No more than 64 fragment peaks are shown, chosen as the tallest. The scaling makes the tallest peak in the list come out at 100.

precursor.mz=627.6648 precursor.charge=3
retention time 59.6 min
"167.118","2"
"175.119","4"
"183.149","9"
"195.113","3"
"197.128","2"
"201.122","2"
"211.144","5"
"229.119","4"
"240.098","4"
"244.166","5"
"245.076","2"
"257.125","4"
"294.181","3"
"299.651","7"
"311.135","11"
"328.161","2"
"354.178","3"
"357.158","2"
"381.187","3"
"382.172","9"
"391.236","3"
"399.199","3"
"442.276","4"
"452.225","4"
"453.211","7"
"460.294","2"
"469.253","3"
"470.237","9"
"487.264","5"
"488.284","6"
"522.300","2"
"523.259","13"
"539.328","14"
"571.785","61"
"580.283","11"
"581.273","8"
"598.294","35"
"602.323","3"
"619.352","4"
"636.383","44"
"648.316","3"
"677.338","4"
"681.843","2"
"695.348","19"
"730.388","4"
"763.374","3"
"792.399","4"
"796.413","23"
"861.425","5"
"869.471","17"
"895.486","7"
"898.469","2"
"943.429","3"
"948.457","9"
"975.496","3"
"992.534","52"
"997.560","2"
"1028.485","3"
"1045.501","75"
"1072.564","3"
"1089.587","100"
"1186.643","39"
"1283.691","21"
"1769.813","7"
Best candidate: QQAAAQPPPPVC(cam)PPPVAR
Confidence: confident
Elemental formula: C83H133N25O23S; Precursor error: -0.1 ppm; Explained intensity: 65%; Precursor neutral mass: 1879.973 Da; Order not fixed by the main ion series: P15-A17
Explained peaks:
mz,ion
167.118,int PP-CO
175.119,y1
195.113,int PP
197.128,int PV
240.098,b2-NH3
257.125,b2
294.181,int PPV
311.135,b3-NH3
328.161,b3
357.158,int PVC(cam)
381.187,b4-H2O
382.172,b4-NH3
391.236,int PPPV
399.199,b4
442.276,y4
452.225,b5-H2O
453.211,b5-NH3
470.237,b5
488.284,int PPPPV
522.300,y5-NH3
539.328,y5
580.283,b6-H2O
581.273,b6-NH3
598.294,b6
619.352,y6-NH3
636.383,y6
648.316,int PPPPVC(cam)
677.338,b7-H2O
695.348,b7
792.399,b8
796.413,y7
895.486,y8
992.534,y9
1072.564,y10-NH3
1089.587,y10
1186.643,y11
1283.691,y12
Probable co-eluting peptide: LPPSMQLENAR (2+), giving b2 211.144, y5 602.323, y6 730.388, y7 861.425, y8 948.457

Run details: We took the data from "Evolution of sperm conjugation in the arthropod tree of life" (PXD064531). Conditions of this sample: organism: Cuerna striata; material: spermatostyles (pooled from several males); extract: SDS-PAGE gel slice, in-gel tryptic digest; fraction: gel slice 3. The peptides come from proteins digested with trypsin. For these measurements the instrument was Orbitrap Fusion Lumos.